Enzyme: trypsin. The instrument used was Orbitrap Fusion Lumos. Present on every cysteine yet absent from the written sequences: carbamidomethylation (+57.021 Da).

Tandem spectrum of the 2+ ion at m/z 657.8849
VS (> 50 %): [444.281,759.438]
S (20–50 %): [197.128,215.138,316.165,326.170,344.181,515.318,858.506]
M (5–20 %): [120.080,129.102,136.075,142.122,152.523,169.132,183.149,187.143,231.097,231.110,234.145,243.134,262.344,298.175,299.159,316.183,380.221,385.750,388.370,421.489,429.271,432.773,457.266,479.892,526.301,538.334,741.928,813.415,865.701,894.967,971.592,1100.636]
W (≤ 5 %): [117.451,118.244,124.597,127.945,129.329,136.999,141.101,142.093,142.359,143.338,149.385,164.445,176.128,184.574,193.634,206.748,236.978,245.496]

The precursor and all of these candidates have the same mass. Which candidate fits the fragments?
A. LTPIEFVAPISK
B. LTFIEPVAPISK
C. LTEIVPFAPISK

Option C.

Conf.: confident, 99%
What each peak is:
759.44  y_7+
444.28  y_4+
344.18  b_3+
326.17  b_3-H2O+
197.13  b_2-H2O+
215.14  b_2+
858.51  y_8+
316.17  internal-PFA
515.32  y_5+
187.14  a_2+
231.10  internal-TE
457.27  b_4+
380.22  y_7++
234.15  y_2+
120.08  immonium F
429.27  a_4+
971.59  y_9+
129.10  y_1-H2O+
243.13  internal-EI
526.30  internal-PFAPI
298.18  internal-PIS
1100.64  y_10+
316.18  a_3+